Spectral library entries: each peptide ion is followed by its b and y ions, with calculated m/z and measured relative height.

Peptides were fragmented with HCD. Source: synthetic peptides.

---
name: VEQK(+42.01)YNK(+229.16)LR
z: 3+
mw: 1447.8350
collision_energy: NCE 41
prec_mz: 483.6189
x: [175.119,229.118,288.203,323.234,380.256,461.787,546.840,610.869,675.391,759.504,922.567,1092.673]
rel_int: [69,30,15,12,43,100,71,95,77,6,14,5]
ann: ["y1","b2","y2","y3++","y4++","y5++","y6++","y7++","y8++","y4","y5","y6"]

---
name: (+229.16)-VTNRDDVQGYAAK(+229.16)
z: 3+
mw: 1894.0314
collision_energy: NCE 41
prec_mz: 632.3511
x: [329.239,350.719,376.276,408.232,430.286,447.313,465.746,515.280,518.350,544.329,579.309,607.820,676.362,681.413,689.352,724.870,738.435,783.907,815.457,866.493,930.484,965.562,1195.616]
rel_int: [28,8,47,29,7,57,100,7,50,11,22,22,8,22,19,16,42,9,4,10,14,18,5]
ann: ["b1","b4++","y1","b5++","b2","y2","b6++","b7++","y3","b3","b8++","b9++","y10++","y4","b10++","b11++","y5","y12++","b5","y6","b6","y7","y9"]

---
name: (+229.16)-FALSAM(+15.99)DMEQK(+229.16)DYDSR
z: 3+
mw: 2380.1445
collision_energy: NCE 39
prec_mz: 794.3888
x: [175.119,262.151,377.178,377.239,448.276,540.241,561.360,570.796,635.317,648.392,655.268,700.838,719.429,758.351,981.491,1012.526,1112.532]
rel_int: [12,100,2,17,23,17,16,4,2,11,3,15,8,2,2,1,1]
ann: ["y1","y2","y3","b1","b2","y4","b3","y7++","y8++","b4","y5","y9++","b5","y10++","b7","y6","b8"]

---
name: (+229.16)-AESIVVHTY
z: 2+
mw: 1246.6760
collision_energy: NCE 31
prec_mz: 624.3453
x: [283.129,301.207,420.188,430.250,483.285,517.282,519.256,533.808,630.366,729.434,828.503,965.562]
rel_int: [6,1,15,2,30,5,2,28,27,71,100,4]
ann: ["y2","b1","y3","b2","b7++","b3","y4","b8++","b4","b5","b6","b7"]

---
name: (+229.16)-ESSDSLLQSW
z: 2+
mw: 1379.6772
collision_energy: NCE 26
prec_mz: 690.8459
x: [205.097,292.129,359.213,420.188,533.272,648.304,735.336,848.415,961.504,1089.562,1176.595]
rel_int: [20,44,1,9,3,9,25,100,88,75,12]
ann: ["y1","y2","b1","y3","y4","b4","b5","y7","b7","b8","b9"]

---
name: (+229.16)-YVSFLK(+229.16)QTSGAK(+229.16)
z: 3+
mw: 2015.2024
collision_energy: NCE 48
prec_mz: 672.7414
x: [376.276,393.234,447.313,492.302,504.334,579.334,591.366,692.414,726.402,820.473,839.486]
rel_int: [28,100,7,48,13,53,14,10,24,2,10]
ann: ["y1","b1","y2","b2","y3","b3","y4","y5","b4","y6","b5"]

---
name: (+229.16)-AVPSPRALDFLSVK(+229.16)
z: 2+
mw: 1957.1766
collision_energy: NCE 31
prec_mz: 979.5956
x: [301.207,376.276,400.276,475.344,562.376,568.835,584.361,675.460,687.919,742.427,779.961,791.961,822.529,829.496,837.514,937.556,1021.636,1121.677,1136.662,1396.815,1483.847,1558.915,1582.915]
rel_int: [29,70,54,16,21,15,4,5,8,9,18,9,87,9,6,5,5,5,100,10,7,21,16]
ann: ["b1","y1","b2","y2","y3","b9++","b4","y4","y10++","b12++","y12++","b13++","y5","y13++","b6","y6","b8","y8","b9","b11","b12","y12","b13"]

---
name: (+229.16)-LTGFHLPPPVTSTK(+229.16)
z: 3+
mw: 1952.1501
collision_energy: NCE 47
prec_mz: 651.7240
x: [343.254,376.276,393.229,431.266,444.302,449.771,477.323,479.792,501.323,528.319,564.355,648.392,665.403,764.472,785.451,861.524,898.535,958.577]
rel_int: [36,33,13,8,22,1,23,27,87,1,31,100,56,14,17,23,1,7]
ann: ["b1","y1","b5++","y6++","b2","b6++","y2","y7++","b3","y8++","y3","b4","y4","y5","b5","y6","b6","y7"]

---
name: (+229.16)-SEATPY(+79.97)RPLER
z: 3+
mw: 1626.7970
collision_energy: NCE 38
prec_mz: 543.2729
x: [175.119,257.653,304.162,317.202,335.703,417.246,446.245,505.745,514.298,517.282,556.268,557.760,591.787,606.287,618.330,656.308,662.829,727.350,958.412,1010.482]
rel_int: [94,5,25,9,5,3,41,26,51,100,7,30,14,3,42,3,17,35,1,6]
ann: ["y1","y4++","y2","b1","y5++","y3","b2","y7++","y4","b3","y8++","b7++","y9++","b8++","b4","y10++","b9++","b10++","b6","y7"]

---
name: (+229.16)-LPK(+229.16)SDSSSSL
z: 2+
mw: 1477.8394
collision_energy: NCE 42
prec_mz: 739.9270
x: [132.102,219.134,343.254,440.307,500.316,543.832,587.348,630.864,674.380,999.624,1039.547,1136.600]
rel_int: [4,10,100,4,92,11,15,11,7,2,4,49]
ann: ["y1","y2","b1","b2","b5++","b6++","b7++","b8++","b9++","b5","y8","y9"]

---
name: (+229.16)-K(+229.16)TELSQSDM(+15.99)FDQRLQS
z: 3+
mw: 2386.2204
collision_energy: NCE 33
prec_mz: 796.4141
x: [234.108,294.218,344.742,409.263,465.805,503.294,509.321,573.350,587.428,616.866,631.352,674.380,746.379,747.897,817.518,821.432,878.945,893.448,930.602,1017.634,1040.483,1242.542]
rel_int: [3,3,3,41,24,3,24,41,7,21,100,90,21,14,7,3,24,10,7,7,7,3]
ann: ["y2","b1++","b2++","b3++","b4++","y4","b5++","b6++","b1","b7++","y5","b8++","y6","b9++","b3","b10++","b11++","y7","b4","b5","y8","y10"]

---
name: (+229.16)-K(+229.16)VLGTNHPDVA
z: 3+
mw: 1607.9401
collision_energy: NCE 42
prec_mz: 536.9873
x: [189.123,294.218,304.150,343.752,400.294,401.203,428.805,479.328,536.350,587.428,604.879,686.497,799.581,856.602,957.650,1071.693]
rel_int: [5,7,1,11,13,8,16,35,100,11,9,6,4,4,3,13]
ann: ["y2","b1++","y3","b2++","b3++","y4","b4++","b5++","b6++","b1","b7++","b2","b3","b4","b5","b6"]

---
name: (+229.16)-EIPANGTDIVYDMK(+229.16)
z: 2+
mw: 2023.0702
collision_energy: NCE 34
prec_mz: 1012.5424
x: [359.213,376.276,472.297,507.316,569.350,622.343,640.387,754.430,776.898,785.406,811.451,833.440,884.475,912.499,997.559,1027.526,1112.586,1140.610,1213.634,1239.678,1270.655,1384.698,1402.742,1455.735,1517.769,1552.788,1648.809,1665.872]
rel_int: [99,19,100,71,4,16,8,8,6,25,3,4,15,3,17,18,6,7,3,8,8,6,2,3,9,36,1,3]
ann: ["b1","y1","b2","y2","b3","y3","b4","b5","y12++","y4","b6","y13++","y5","b7","y6","b8","y7","b9","y8","b10","y9","y10","b11","y11","b12","y12","b13","y13"]